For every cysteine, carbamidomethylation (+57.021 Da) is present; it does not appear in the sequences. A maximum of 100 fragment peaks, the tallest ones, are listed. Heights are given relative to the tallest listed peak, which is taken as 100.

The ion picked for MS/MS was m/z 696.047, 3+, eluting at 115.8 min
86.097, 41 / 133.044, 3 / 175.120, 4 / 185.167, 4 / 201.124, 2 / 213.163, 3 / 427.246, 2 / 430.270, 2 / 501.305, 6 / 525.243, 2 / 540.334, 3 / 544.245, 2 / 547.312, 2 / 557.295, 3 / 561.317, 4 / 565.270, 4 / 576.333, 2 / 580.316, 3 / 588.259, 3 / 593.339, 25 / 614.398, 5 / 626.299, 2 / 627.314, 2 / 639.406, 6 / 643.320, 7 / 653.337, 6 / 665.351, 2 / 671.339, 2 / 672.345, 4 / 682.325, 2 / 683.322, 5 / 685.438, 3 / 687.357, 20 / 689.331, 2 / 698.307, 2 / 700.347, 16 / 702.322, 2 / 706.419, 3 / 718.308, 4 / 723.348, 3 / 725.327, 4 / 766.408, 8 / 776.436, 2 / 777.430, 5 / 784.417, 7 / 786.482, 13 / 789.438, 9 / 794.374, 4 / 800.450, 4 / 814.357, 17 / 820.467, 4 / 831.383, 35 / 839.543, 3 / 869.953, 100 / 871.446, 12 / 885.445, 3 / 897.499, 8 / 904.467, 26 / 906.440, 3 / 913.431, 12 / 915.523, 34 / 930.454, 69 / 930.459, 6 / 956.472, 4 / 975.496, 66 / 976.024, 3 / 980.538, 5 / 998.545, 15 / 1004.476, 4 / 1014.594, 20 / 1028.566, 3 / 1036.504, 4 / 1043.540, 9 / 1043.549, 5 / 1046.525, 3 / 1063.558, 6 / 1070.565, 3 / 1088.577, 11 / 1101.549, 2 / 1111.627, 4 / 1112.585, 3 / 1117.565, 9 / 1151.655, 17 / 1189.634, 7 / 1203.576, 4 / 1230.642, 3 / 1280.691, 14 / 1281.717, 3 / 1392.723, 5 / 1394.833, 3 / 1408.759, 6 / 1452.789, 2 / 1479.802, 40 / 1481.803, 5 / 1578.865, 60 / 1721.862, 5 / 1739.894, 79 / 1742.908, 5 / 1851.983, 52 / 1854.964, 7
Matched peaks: y5 561.317, y7 789.438, y8 904.467, y9 975.496, y10 1088.577, y11 1189.634, b7 671.339, b8 784.417, b9 897.499, b10 998.545, b11 1111.627, y10-H2O 1070.565, b7-H2O 653.337, b8-H2O 766.408, b10-H2O 980.538, b11-H2O²⁺ 547.312, b13-NH3 1280.691, a2 201.124, imm L/I 86.097
Proposed peptide: EVDAKGAIITLADDIEATLK
Match probability: 90%
Mods: none | Matched intensity: 22% | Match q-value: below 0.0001 | Stretches of unproven order: E1-A7, D14-I15, E16-K20

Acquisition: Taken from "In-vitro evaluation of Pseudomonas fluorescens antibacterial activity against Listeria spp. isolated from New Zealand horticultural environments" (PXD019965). Sample source (organism): Pseudomonas fluorescens. Sample details: material: cells; medium: BHI broth; time: 24 h growth; extract: whole-cell lysate, tryptic digest. Cleavage enzyme: trypsin. The instrument in this experiment was TripleTOF 6600.